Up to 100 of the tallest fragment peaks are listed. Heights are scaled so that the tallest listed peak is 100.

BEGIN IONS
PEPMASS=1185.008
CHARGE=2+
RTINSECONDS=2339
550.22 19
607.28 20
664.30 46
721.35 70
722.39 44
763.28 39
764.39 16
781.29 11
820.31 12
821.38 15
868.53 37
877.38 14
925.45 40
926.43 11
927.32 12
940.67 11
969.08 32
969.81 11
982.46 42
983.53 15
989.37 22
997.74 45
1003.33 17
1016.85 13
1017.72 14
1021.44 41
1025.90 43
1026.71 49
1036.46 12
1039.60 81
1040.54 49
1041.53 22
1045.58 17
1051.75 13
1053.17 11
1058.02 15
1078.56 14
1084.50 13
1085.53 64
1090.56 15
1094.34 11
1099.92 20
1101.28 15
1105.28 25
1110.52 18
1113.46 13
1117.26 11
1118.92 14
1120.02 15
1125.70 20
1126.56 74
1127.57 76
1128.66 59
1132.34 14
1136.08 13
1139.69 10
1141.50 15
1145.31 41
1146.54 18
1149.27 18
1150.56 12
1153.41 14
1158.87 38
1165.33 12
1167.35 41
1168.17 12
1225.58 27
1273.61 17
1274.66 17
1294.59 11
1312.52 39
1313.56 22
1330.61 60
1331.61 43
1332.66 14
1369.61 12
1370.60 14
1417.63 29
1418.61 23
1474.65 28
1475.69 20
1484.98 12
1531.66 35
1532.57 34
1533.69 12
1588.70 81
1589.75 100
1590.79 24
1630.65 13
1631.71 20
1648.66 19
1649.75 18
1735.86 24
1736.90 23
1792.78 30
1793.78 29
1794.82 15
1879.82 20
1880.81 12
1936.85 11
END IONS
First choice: GSGFGGGSGFGGGSGFGGGGFGGGGFGGGR - 0.90
Mods: none
Theoretical neutral mass: 2368.0006 Da
Matched intensity: 28%
Bonds covered: 7 of 29
Protein: Keratin 2 (KRT2, A0A0D9R016)
Order not fixed by the main ion series: G1-G3, F4-G15, G25-R30
Ions assigned: 1039.60 -> y13, 1126.56 -> b15, 721.35 -> y9, 1330.61 -> b17, 1040.54 -> y13 13C, 664.30 -> b9 or y8, 1331.61 -> b17 13C, 982.46 -> y12 or b13, 1021.44 -> y13-H2O, 925.45 -> y11 or b12, 868.53 -> y10, 607.28 -> b8 or y7, 550.22 -> y6, 1648.66 -> b21, 1649.75 -> b21 13C, 1273.61 -> b16, 1274.66 -> b16 13C, 1078.56 -> y14-H2O, 1630.65 -> b21-H2O, 1084.50 -> y27^2, 1369.61 -> b18-H2O or y17-H2O

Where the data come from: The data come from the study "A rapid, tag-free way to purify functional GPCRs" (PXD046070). This sample is of Chlorocebus aethiops origin. Experimental condition: material: affinity-purified beta2 adrenergic receptor fractions, gel band; treatment: Galpha C-terminal peptide affinity purification; fraction: upper gel band (75 kDa, fractions 6-8). Digestion: trypsin. MS instrument: Orbitrap Fusion | fragmentation: CID. Fragments were measured at unit resolution, so match them within 0.5 m/z.